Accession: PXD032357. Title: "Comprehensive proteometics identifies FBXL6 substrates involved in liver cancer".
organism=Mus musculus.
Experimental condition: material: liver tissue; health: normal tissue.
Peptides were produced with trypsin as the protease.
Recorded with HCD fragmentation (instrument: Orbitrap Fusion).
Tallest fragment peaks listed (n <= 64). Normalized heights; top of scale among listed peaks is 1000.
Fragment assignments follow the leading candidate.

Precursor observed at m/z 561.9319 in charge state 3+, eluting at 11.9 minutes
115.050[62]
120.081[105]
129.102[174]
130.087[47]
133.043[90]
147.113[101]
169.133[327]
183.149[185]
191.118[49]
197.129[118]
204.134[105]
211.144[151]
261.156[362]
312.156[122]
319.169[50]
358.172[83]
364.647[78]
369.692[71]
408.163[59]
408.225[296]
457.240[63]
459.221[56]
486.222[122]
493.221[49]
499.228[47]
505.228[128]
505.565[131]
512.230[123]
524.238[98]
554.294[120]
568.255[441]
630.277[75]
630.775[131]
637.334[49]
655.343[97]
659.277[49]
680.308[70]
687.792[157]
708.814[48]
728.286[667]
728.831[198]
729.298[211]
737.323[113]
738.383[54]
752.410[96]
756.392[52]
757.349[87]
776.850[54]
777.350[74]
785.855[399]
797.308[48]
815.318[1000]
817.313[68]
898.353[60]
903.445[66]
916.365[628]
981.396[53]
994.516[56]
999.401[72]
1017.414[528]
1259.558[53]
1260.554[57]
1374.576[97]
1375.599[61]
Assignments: y1+ +K 147.113, y2+ +G 204.134, y3+ +G 261.156, y4+ +F 408.225, y5+ +C(+57.02) 568.255, y6+ +C(+57.02) 728.286, y6++ 364.647, y7+ +S 815.318, y7++ 408.163, y8+ +T 916.365, y9+ +T 1017.414, y10+ +K(+114.04) 1259.558, y10++ 630.277, y11+ +D 1374.576, y11++ 687.792, y12++ +V 737.323, y13++ +P 785.855, y13+++ 524.238, b2+ +LP 211.144, y1-H2O+ 129.102, y1-NH3+ 130.087, y7-H2O+ 797.308, y8-H2O+ 898.353, y9-H2O+ 999.401, y13-H2O++ 776.850, a2+ 183.149, internal GG 115.050, internal PV-CO 169.133, internal PV 197.129, internal PVD 312.156, internal DK(+114.04) 358.172, internal VDK(+114.04) 457.240, internal DK(+114.04)T 459.221, internal PVDK(+114.04) 554.294, internal PVDK(+114.04)T 655.343, internal PVDK(+114.04)TT 756.392, imm(F) 120.081, imm(C(cam)) 133.043, y13-H2O++ iso1 777.350, y10+ iso1 1260.554
Sequence: LPVDK(+114.04)TTSC(+57.02)C(+57.02)FGGK
Assignment confidence: firm, 99%
Alternatives: none
Modifications: a diglycine remnant of ubiquitin on K5, carbamidomethylation on C9 and carbamidomethylation on C10 | Calculated monoisotopic mass: 1682.7756 Da | Error: -1.0 ppm | Explained intensity: 78% | Backbone bonds with an ion: 13 of 13 | Protein match: Regucalcin (Rgn, Q64374) | Location: 240-253